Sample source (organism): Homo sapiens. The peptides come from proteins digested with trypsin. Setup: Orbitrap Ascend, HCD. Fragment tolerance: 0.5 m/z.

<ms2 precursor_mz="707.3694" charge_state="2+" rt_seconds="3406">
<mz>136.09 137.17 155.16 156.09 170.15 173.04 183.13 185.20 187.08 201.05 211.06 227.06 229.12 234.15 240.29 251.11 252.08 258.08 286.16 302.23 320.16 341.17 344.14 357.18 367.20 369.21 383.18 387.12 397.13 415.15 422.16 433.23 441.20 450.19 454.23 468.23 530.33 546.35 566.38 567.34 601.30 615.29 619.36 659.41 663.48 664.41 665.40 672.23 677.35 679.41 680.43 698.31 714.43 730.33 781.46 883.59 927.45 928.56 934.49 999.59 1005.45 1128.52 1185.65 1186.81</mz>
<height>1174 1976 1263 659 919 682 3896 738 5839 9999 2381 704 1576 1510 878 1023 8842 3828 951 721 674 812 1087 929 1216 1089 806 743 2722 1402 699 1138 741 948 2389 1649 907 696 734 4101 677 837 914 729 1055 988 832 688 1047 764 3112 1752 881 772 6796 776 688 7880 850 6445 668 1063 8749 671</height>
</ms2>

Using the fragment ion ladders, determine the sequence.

Taking the precursor at m/z 707.3694 with its charge of 2+, we get a neutral mass of 1412.724 Da.

With water plus a proton (19.018) as the starting point, the y ladder from the C-terminus reads:
y(n) 155.16: +136.14 = a gap that this step does not resolve
y(n) 252.08: +96.92 = P
y(n) 367.20: +115.12 = D
y(n) 454.23: +87.03 = S
y(n) 567.34: +113.11 = L/I
y(n) 680.43: +113.09 = L/I
y(n) 781.46: +101.03 = T
y(n) 928.56: +147.10 = F
y(n) 999.59: +71.03 = A
y(n) 1128.52: +128.93 = E
y(n) 1185.65: +57.13 = G
Gap between the last y ion and the whole peptide (MH+): 228.08 = a gap that fits D + L/I, or E + V, or M + P, or N + N (order open)

Series: b; read from: N-terminus; start: a proton (1.007):
b2 229.12: +228.11 = a gap that fits D + L/I, or E + V, or M + P, or N + N (order open)
b3 286.16: +57.04 = G
b4 415.15: +128.99 = E

Result: [228.11 Da]GEAFTLLSDP[136.14 Da], incomplete where a mass is shown. L = Leu or Ile.

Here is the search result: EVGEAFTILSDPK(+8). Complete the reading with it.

228.11: EV, 228.111 by calculation
136.14: K(+8), 136.109 by calculation
Calculated mass 1412.728 Da; observed 1412.724 Da.

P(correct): 0.99
Matched peaks:
155.16,y1
252.08,y2
367.20,y3
454.23,y4
567.34,y5
680.43,y6
781.46,y7
928.56,y8
999.59,y9
1128.52,y10
1185.65,y11
229.12,b2
286.16,b3
415.15,b4
137.17,y1-18
234.15,y2-18
663.48,y6-17
211.06,b2-18
397.13,b4-18
468.23,b5-18
615.29,b6-18
201.05,a2
258.08,a3
387.12,a4
698.31,prec-18(2+)
1186.81,y11+i